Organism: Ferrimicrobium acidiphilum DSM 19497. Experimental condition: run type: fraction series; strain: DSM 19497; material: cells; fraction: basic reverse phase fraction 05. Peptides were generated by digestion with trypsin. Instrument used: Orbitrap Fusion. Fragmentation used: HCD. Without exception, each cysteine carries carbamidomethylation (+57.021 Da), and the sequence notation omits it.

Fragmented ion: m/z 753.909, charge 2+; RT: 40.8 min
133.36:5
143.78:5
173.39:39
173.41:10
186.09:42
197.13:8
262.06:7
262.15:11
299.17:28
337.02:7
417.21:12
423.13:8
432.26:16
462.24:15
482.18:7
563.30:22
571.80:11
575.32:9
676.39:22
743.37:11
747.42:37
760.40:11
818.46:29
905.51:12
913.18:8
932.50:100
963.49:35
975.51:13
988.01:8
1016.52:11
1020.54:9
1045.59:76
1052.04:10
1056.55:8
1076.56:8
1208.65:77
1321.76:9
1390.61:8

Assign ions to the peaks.
186.09 b2; 262.15 y2; 299.17 b3; 432.26 y4; 462.24 b4; 563.30 y5; 575.32 b5; 676.39 y6; 743.37 b7-NH3; 747.42 y7; 760.40 b7; 818.46 y8; 932.50 y9; 1045.59 y10; 1208.65 y11

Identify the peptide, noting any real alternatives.
ANIYLNAALMGLSR
Confidence: 0.99

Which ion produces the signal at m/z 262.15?
Assignment for m/z 262.15: y2, i.e. the last 2 residues (SR), charge 1+.

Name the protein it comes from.
Teichoic acids export ATP-binding protein TagH (tagH, A0A0D8FVE7), residues 107 to 120.

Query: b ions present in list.
b2, b3, b4, b5 and b7.

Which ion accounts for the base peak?
The signal at m/z 932.50 corresponds to y9, namely the last 9 residues (NAALMGLSR), charge 1+.